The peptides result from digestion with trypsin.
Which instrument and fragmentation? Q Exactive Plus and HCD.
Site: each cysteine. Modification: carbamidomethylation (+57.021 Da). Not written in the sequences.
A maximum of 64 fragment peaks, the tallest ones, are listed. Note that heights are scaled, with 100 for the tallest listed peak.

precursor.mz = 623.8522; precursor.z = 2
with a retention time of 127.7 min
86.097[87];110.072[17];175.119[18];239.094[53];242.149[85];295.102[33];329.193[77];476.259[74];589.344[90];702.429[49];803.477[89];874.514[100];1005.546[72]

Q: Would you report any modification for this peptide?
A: No reportable modification.

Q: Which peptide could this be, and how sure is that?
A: AAVMATLLFPGR (confidence 0.99)

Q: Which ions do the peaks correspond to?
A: 86.097 immonium L/I, 175.119 y1+, 242.149 b3+, 329.193 y3+, 476.259 y4+, 589.344 y5+, 702.429 y6+, 803.477 y7+, 874.514 y8+, 1005.546 y9+

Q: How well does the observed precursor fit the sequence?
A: The m/z calculates to 623.8525, so the error is -0.4 ppm.

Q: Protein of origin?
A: Methylthioribulose-1-phosphate dehydratase (APIP, Q96GX9), residues 120 to 131.

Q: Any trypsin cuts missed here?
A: Missed cleavages: none.